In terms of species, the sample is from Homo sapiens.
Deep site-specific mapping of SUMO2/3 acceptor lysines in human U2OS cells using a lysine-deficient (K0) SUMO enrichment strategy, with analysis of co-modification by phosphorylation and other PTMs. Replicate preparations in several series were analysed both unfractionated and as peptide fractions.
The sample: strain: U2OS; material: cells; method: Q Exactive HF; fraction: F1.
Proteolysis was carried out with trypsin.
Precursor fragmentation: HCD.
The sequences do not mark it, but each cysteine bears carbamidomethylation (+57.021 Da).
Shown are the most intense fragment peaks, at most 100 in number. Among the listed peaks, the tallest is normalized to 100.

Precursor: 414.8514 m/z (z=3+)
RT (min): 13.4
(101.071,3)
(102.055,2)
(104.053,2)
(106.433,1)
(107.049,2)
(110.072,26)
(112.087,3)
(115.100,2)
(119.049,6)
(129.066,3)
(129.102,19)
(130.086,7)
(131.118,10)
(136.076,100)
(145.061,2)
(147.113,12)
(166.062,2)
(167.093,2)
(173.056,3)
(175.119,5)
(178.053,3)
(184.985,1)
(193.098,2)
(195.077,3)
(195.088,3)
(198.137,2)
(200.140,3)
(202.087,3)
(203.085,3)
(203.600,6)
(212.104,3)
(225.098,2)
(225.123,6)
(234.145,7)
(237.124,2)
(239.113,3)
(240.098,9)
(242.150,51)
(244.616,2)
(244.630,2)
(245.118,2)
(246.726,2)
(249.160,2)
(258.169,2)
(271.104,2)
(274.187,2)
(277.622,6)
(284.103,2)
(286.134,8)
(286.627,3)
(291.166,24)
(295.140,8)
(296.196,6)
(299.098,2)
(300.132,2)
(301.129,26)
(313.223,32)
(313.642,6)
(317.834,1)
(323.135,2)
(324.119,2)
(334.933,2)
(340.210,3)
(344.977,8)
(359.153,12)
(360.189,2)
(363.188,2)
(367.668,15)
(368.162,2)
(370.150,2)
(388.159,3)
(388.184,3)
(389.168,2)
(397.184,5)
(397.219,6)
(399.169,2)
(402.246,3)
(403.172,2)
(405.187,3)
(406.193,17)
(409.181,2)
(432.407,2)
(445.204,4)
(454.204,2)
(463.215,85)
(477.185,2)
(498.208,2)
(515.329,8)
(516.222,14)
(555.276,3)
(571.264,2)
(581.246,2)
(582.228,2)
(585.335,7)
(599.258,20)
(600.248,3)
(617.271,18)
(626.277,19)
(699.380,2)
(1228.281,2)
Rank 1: YHSQTYGN(deam)GSK 99%
Modifications: deamidation on N8
Chemical formula: C53H75N15O20
Theoretical neutral mass: 1241.5313 Da
Error: +0.9 ppm
Protein: Protein OS-9 (OS9, Q13438)
Protein positions: 170-180
Stretches of unproven order: Y1-H2
Labelled peaks:
101.07,immonium Q
110.07,immonium H
129.10,y1-H2O
130.09,y1-NH3
136.08,immonium Y
145.06,int GS
147.11,y1
173.06,int GN(deam)
195.09,y4-NH3²⁺
203.60,y4²⁺
225.10,int HS
234.15,y2
291.17,y3
300.13,b5-H2O²⁺
301.13,b2
313.64,y6²⁺
370.15,b3-H2O
388.16,b3
388.18,y4-H2O
389.17,y4-NH3
406.19,y4
445.20,y5-H2O
454.20,int HSQT
463.22,y5
498.21,b4-H2O
516.22,b4
599.26,b5-H2O
617.27,b5
626.28,y6